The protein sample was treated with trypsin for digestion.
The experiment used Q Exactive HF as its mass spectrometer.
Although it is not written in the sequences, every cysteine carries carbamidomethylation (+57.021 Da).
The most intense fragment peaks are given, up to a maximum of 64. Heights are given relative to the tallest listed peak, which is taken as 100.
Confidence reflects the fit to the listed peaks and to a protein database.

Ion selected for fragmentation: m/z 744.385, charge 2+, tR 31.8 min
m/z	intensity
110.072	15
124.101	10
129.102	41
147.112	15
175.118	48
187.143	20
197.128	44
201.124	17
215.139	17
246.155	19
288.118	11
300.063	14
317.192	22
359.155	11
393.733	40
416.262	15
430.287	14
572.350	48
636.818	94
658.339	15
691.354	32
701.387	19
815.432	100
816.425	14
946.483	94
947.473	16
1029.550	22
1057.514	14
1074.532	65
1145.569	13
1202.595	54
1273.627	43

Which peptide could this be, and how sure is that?
1. LTAGAQMNEGVVAAR 0.99

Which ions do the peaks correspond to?
175.118,y1
187.143,a2
197.128,b2-18
215.139,b2
246.155,y2
317.192,y3
416.262,y4
572.350,y6
701.387,y7
815.432,y8
1057.514,y10-17
1074.532,y10
1145.569,y11
1202.595,y12
1273.627,y13

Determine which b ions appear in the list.
b2.

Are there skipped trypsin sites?
Zero.

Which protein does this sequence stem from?
Dihydroorotase (pyrC, Q0RF78), residues 187 to 201.